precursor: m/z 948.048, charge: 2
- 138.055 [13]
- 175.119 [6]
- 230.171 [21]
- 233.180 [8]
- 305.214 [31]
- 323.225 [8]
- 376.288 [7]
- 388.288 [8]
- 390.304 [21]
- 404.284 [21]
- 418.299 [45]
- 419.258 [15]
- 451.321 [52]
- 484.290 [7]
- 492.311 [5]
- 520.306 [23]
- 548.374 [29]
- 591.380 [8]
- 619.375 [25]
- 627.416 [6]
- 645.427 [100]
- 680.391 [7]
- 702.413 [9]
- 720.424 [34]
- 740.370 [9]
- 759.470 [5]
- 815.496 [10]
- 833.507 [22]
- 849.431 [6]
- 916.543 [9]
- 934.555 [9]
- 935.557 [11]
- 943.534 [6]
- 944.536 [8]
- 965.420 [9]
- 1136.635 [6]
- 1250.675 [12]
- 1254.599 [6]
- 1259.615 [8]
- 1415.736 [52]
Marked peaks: {"y1 +K(tmtpro)": 451.321, "y2 +P": 548.374, "y3 +P": 645.427, "y4 +N": 759.470, "b1 +(tmtpro)-N": 419.258, "b2 +T": 520.306, "b3 +V": 619.375, "b4 +T": 720.424, "b5 +L": 833.507, "b6 +T": 934.555, "b7 +W(ox)": 1136.635, "b8 +N": 1250.675, "y3-H2O": 627.416, "b4-H2O": 702.413, "b5-H2O": 815.496, "b6-H2O": 916.543, "a2": 492.311, "a3": 591.380, "tag ion": 305.214, "b6 13C": 935.557}
Top candidate: (tmtpro)-NTVTLTW(ox)NPPK(tmtpro)
Confidence in the match: highly likely
Alternatives: n/a
Mods: a TMTpro tag on the N-terminus, oxidation on W7 and a TMTpro tag on K11
Molecular formula: C74[13C]14H141N17[15N]4O24
Calculated mass: 1894.0809 Da
Explained intensity: 61%
Bonds covered: 10 of 10
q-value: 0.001
Organism: Homo sapiens

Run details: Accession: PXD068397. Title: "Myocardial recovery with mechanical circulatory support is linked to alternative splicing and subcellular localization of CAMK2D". The biological material was derived from Homo sapiens. The study seeks molecular signatures of myocardial recovery (reverse remodeling) after left ventricular assist device support in heart failure. Paired pre- and post-LVAD myocardial samples from responders and non-responders, plus non-failing control hearts, were profiled by RNA-seq and TMT proteomics and phosphoproteomics, with follow-up in rodent cardiomyocytes and engineered heart tissues. Proteolysis: trypsin. Acquisition instrument: Q Exactive HF-X. Where isotope peaks gave a fragment's charge, it was converted to its singly charged m/z.